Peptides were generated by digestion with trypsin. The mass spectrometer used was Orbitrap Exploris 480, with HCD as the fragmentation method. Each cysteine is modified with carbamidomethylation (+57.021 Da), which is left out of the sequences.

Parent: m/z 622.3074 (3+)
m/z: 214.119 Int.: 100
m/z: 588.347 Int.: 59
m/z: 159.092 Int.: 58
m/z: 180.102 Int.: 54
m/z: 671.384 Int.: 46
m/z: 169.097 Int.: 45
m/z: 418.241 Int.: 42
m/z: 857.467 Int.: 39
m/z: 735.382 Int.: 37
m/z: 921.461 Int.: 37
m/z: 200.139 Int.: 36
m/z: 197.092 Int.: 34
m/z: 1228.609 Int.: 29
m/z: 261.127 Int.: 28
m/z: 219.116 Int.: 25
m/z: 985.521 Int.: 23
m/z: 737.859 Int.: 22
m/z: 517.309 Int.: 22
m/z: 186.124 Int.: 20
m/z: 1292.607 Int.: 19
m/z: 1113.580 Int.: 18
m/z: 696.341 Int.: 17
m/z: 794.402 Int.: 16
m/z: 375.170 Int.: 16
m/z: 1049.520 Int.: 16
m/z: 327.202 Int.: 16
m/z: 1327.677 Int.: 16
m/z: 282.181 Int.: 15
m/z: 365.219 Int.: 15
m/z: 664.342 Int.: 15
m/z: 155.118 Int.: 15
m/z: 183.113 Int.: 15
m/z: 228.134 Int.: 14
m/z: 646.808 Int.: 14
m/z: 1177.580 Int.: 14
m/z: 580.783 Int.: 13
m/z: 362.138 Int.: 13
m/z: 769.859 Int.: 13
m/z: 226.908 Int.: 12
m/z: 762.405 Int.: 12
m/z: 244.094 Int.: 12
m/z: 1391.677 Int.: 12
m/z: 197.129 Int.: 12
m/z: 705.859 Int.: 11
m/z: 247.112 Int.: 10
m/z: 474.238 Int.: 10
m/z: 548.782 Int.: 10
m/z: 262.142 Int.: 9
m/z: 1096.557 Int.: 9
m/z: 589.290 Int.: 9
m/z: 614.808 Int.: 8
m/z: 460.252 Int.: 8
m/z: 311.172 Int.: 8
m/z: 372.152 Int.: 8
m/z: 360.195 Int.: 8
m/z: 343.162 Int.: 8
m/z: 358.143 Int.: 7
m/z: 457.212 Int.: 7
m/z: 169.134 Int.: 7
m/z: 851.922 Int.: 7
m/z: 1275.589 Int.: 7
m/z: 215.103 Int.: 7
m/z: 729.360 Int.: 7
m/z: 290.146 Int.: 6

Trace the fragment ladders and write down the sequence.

Precursor: m/z 622.3074; charge: 3+; neutral mass: 1863.900 Da.

The y ladder begins at 19.018 (water plus a proton) and is read from the C-terminus:
y2 262.142: +243.124 = a mass that would fit D + K, or R + S
y3 418.241: +156.099 = R
y4 517.309: +99.068 = V
y5 588.347: +71.038 = A
y6 735.382: +147.035 = M(+15.99)
y7 921.461: +186.079 = W
y8 1049.520: +128.059 = Q
y9 1177.580: +128.060 = Q
y10 1292.607: +115.027 = D
y11 1391.677: +99.070 = V
Last y ion to whole peptide (MH+): 473.23 = a gap (residues unknown)

Series: b; read from: N-terminus; start: a proton (1.007):
b2 214.119: +213.112 = a mass that would fit G + R, or N + V
b3 327.202: +113.083 = L/I
b4 474.238: +147.036 = M(+15.99)

These steps get as far as {213.112}LM(+15.99)VDQQWM(+15.99)AVR{243.124}, leaving the gaps open. Each L may be isoleucine.

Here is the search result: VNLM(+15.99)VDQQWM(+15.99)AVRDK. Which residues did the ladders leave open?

- VN: calculated 213.111, observed 213.112
- DK: calculated 243.122, observed 243.124
Total: 1863.897 Da calculated, 1863.900 Da from the precursor.

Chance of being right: 99%
Fragment matches:
immonium W: 159.09
a2+: 186.12
b2-NH3+: 197.09
internal NL-CO: 200.14
b2+: 214.12
internal VD: 215.10
internal M(+15.99)V-CO: 219.12
internal NL: 228.13
internal DQ: 244.09
internal M(+15.99)V: 247.11
internal LM(+15.99): 261.13
y2+: 262.14
b3+: 327.20
internal VDQ: 343.16
internal LM(+15.99)V: 360.20
internal M(+15.99)VD: 362.14
internal DQQ: 372.15
internal NLM(+15.99): 375.17
y3+: 418.24
b4-NH3+: 457.21
b4+: 474.24
y4+: 517.31
y9-NH3++: 580.78
y5+: 588.35
y9++: 589.29
y10-CH4SO++: 614.81
y10++: 646.81
y11-CH4SO++: 664.34
y6-CH4SO+: 671.38
y11++: 696.34
y6+: 735.38
y12-CH4SO++: 737.86
y12++: 769.86
y7-CH4SO+: 857.47
y7+: 921.46
y8-CH4SO+: 985.52
y8+: 1049.52
y9-CH4SO+: 1113.58
y9+: 1177.58
y10-CH4SO+: 1228.61
y10-NH3+: 1275.59
y10+: 1292.61
y11-CH4SO+: 1327.68
y11+: 1391.68